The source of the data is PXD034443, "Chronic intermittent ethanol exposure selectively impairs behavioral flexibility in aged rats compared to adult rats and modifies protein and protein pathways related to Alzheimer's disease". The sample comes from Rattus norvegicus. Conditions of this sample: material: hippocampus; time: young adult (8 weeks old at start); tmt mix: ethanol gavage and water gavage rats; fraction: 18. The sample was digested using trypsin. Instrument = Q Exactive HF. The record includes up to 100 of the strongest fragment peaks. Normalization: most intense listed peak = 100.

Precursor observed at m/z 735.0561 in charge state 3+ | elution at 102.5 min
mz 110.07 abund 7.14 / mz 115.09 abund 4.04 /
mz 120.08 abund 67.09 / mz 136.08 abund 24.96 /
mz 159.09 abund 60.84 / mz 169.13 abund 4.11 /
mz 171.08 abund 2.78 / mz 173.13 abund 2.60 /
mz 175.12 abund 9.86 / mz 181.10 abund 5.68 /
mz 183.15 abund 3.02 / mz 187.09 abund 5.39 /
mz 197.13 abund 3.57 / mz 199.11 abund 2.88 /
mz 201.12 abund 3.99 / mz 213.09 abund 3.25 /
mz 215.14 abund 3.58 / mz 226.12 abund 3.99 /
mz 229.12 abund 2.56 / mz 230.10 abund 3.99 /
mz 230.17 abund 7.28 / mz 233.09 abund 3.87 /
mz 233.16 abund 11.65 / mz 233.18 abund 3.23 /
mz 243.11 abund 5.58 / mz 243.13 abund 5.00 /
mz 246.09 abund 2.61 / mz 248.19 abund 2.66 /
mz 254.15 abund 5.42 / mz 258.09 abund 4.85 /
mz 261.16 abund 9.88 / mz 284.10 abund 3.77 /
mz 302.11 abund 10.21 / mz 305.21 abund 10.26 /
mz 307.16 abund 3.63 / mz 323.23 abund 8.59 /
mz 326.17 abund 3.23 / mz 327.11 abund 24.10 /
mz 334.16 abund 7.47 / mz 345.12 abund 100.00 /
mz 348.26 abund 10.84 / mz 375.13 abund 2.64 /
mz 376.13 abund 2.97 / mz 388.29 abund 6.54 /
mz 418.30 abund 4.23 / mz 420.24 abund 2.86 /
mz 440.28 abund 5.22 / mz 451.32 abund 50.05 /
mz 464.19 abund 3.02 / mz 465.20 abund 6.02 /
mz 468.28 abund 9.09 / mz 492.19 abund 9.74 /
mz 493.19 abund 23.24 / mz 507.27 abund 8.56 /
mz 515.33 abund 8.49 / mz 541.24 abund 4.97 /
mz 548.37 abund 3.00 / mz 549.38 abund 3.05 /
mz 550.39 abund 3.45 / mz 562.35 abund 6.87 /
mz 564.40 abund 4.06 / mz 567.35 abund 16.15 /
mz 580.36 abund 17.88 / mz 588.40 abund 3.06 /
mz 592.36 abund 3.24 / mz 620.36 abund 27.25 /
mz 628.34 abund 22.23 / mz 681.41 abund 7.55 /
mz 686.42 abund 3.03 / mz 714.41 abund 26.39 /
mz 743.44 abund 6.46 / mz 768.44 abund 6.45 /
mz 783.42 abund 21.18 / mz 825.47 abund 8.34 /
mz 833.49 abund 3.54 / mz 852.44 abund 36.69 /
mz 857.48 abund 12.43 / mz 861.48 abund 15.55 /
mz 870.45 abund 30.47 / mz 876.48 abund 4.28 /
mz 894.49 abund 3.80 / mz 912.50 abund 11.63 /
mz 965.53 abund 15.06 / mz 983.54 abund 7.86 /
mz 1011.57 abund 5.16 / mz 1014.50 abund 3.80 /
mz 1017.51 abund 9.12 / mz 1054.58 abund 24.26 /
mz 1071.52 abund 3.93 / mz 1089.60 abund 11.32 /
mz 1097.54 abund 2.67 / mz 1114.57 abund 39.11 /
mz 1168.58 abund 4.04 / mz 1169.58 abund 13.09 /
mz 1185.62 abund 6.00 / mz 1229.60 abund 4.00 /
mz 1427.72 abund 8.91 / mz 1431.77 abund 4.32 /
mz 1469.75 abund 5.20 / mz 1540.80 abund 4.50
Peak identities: {"y(1)": 175.12, "y(4)": 515.33, "y(6)": 743.44, "y(7)": 857.48, "y(8)": 1017.51, "y(9)": 1114.57, "y(10)": 1229.60, "b(1)": 468.28, "b(2)": 567.35, "b(3)": 714.41, "b(4)": 861.48, "b(6)": 1089.60, "y(7)-18^2": 420.24, "y(9)-17": 1097.54, "a(1)": 440.28, "a(3)": 686.42, "a(4)": 833.49, "imm F": 120.08, "imm Y": 136.08, "whole tag": 305.21}
Candidate peptides:
  (tmtpro)-YVFFLDPC(cam)NLDLINR, probability 99%
Theoretical neutral mass: 2202.1468 Da
Bonds covered: 11 of 14
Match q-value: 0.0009
From protein: Choline transporter-like protein 1 (Slc44a1, Q8VII6)
Organism: Rattus norvegicus
Order not fixed by the main ion series: L10-D11, L12-N14